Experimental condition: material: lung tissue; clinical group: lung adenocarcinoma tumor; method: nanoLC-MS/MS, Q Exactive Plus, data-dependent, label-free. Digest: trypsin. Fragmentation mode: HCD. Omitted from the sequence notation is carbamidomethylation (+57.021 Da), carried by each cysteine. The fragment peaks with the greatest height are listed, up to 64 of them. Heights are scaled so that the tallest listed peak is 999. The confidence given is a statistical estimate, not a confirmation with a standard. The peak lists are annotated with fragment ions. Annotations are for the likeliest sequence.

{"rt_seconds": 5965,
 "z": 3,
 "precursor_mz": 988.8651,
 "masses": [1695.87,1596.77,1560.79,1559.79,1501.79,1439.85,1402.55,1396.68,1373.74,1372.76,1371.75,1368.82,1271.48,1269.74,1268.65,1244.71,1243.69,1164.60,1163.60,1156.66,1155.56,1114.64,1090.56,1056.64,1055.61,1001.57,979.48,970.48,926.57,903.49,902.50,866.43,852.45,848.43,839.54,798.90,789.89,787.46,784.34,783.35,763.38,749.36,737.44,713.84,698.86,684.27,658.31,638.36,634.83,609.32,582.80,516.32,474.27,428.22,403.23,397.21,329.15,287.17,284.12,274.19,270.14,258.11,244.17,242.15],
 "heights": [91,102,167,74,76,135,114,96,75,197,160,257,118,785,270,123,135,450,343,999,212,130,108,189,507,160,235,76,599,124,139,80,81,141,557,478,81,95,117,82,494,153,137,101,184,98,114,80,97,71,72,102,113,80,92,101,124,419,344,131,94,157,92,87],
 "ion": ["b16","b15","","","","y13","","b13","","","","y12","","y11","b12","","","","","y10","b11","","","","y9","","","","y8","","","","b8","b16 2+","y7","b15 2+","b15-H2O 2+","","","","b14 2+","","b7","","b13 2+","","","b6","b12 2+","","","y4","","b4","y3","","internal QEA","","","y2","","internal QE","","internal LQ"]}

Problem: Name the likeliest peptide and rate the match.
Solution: VN[Deamidated]GRPLVDSSELQEAVLTESPLLLEVR
Confidence: firm, 99%

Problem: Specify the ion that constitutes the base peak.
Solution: That peak, m/z 1156.66, is y10: the last 10 residues (TESPLLLEVR), charge 1+.

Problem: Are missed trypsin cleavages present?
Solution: Missed sites: 0.

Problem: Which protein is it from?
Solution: Serine protease HTRA3 (HTRA3, P83110), residues 411 to 437.